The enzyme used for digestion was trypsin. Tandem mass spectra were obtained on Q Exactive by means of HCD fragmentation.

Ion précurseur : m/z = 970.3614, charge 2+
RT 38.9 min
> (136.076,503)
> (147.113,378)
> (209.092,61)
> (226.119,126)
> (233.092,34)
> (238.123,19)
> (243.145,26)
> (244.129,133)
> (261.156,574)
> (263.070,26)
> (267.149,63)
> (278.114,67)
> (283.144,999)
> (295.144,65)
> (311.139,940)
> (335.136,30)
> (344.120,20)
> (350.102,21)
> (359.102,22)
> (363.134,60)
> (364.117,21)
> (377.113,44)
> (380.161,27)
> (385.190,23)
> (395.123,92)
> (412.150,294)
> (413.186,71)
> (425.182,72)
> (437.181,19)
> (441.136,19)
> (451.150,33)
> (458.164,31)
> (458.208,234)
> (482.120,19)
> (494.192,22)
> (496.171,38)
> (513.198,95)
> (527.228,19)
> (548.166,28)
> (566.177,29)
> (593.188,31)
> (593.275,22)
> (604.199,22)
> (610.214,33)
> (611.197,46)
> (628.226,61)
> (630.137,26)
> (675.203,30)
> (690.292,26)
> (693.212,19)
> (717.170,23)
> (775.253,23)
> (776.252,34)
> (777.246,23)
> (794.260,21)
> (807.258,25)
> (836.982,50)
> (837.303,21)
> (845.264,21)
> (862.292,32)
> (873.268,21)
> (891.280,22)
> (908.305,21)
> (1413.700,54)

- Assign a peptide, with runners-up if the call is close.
  YFFYNGGNDSM(ox)DTC(triox)NK (very likely)

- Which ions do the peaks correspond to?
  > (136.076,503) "immonium Y"
> (147.113,378) "y1"
> (209.092,61) "n/a"
> (226.119,126) "n/a"
> (233.092,34) "n/a"
> (238.123,19) "n/a"
> (243.145,26) "y2-H2O"
> (244.129,133) "y2-NH3"
> (261.156,574) "y2"
> (263.070,26) "int(M(ox)D)"
> (267.149,63) "int(FF-CO)"
> (278.114,67) "int(YN)"
> (283.144,999) "a2"
> (295.144,65) "int(FF)"
> (311.139,940) "b2"
> (335.136,30) "int(YNG)"
> (344.120,20) "int(GGND)"
> (350.102,21) "int(DSM(ox))"
> (359.102,22) "n/a"
> (363.134,60) "n/a"
> (364.117,21) "int(M(ox)DT)"
> (377.113,44) "n/a"
> (380.161,27) "n/a"
> (385.190,23) "n/a"
> (395.123,92) "y3-NH3"
> (412.150,294) "y3"
> (413.186,71) "n/a"
> (425.182,72) "int(FYN)"
> (437.181,19) "n/a"
> (441.136,19) "n/a"
> (451.150,33) "int(SM(ox)DT)"
> (458.164,31) "n/a"
> (458.208,234) "b3"
> (482.120,19) "int(DTC(triox)N)"
> (494.192,22) "n/a"
> (496.171,38) "y4-NH3"
> (513.198,95) "y4"
> (527.228,19) "n/a"
> (548.166,28) "n/a"
> (566.177,29) "y10-NH3++"
> (593.188,31) "n/a"
> (593.275,22) "n/a"
> (604.199,22) "n/a"
> (610.214,33) "y5-H2O"
> (611.197,46) "y5-NH3"
> (628.226,61) "y5"
> (630.137,26) "n/a"
> (675.203,30) "n/a"
> (690.292,26) "n/a"
> (693.212,19) "n/a"
> (717.170,23) "n/a"
> (775.253,23) "y6"
> (776.252,34) "n/a"
> (777.246,23) "n/a"
> (794.260,21) "n/a"
> (807.258,25) "n/a"
> (836.982,50) "n/a"
> (837.303,21) "n/a"
> (845.264,21) "y7-NH3"
> (862.292,32) "y7"
> (873.268,21) "n/a"
> (891.280,22) "n/a"
> (908.305,21) "n/a"
> (1413.700,54) "n/a"

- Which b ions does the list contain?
  b2 and b3.

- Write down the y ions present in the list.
  y1, y2, y3, y4, y5, y6 and y7.

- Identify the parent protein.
  Pyrophosphate--fructose 6-phosphate 1-phosphotransferase (pfp, A3DCA6, Acetivibrio thermocellus), residues 108 to 123 (shared; other genes: 1).

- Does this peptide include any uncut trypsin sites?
  The peptide contains none.